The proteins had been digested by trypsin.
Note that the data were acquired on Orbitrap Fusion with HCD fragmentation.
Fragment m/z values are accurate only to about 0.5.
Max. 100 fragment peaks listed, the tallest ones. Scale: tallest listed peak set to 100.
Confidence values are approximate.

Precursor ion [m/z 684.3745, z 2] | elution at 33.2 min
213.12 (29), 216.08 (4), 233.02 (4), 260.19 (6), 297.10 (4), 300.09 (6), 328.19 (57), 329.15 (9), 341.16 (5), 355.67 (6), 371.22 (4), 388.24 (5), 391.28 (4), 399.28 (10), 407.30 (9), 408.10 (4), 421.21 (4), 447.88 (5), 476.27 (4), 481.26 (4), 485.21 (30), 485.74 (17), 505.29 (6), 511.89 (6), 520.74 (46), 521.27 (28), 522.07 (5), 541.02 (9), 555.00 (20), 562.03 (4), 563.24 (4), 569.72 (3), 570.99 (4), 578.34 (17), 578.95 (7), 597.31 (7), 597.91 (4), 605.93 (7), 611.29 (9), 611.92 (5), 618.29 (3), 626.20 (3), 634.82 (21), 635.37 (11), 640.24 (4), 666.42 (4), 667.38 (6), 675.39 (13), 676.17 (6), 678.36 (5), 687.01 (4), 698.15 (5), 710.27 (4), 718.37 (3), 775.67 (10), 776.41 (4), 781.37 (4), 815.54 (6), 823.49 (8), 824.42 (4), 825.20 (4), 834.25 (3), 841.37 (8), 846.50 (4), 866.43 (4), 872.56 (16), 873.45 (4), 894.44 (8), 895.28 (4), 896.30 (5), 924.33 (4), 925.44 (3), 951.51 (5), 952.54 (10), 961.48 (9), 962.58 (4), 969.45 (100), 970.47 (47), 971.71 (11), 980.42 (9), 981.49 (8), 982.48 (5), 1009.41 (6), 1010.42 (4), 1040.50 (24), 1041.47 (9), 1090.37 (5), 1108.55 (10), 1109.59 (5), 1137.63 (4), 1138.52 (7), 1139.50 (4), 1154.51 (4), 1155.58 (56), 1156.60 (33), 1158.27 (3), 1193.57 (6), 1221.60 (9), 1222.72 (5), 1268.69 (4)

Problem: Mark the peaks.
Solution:
- 260.19: y2 +IK
- 407.30: y3 +F
- 678.36: y5 +RD
- 815.54: y6 +H
- 872.56: y7 +G
- 969.45: y8 +P
- 485.21: y8²⁺
- 1040.50: y9 +A
- 520.74: y9²⁺
- 1155.58: y10 +D
- 578.34: y10²⁺
- 1268.69: y11 +I
- 634.82: y11²⁺
- 213.12: b2 +VI
- 328.19: b3 +D
- 399.28: b4 +A
- 846.50: b8
- 961.48: b9 +D
- 1108.55: b10 +F
- 555.00: b10²⁺
- 1221.60: b11 +I
- 611.29: b11²⁺
- 505.29: y4-NH3
- 951.51: y8-H2O
- 952.54: y8-NH3
- 1137.63: y10-H2O
- 1138.52: y10-NH3
- 300.09: a3
- 371.22: a4
- 675.39: prec-H2O²⁺
- 873.45: y7 13C
- 962.58: b9 13C
- 970.47: y8 13C
- 1041.47: y9 13C
- 1109.59: b10 13C
- 1139.50: y10-NH3 13C
- 1156.60: y10 13C
- 1222.72: b11 13C

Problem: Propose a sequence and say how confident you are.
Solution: VIDAPGHRDFIK
Match probability: 0.99
Next best: none

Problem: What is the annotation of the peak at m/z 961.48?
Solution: mz=961.48; ion=b9; description=the first 9 residues (VIDAPGHRD), charge 1+

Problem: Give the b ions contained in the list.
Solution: b2, b3, b4, b8, b9, b10 and b11.